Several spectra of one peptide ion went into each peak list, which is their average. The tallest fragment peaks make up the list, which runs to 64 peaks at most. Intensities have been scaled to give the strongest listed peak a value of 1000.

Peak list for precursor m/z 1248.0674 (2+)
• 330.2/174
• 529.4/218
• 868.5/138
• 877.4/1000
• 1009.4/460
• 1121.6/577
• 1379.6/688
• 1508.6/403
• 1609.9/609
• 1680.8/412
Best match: ATDGIVEEATEEELMNAMSLADR
P(correct): 0.90
Mods: none | Formula: C101H167N27O42S2 | Theoretical neutral mass: 2494.1203 Da | Bond coverage: 6 of 22 | Residues whose order the peaks leave open: A1-E8, L14-M15, N16-R23
Annotated peaks:
877.4 y8
1121.6 y10 +LM
1379.6 y12 +EE
1508.6 y13 +E
1609.9 y14 +T
1680.8 y15 +A
868.5 b9-H2O
529.4 a6

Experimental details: The material is from Zea mays. Peptide fragmentation: HCD. Fragment m/z values are accurate only to about 0.5.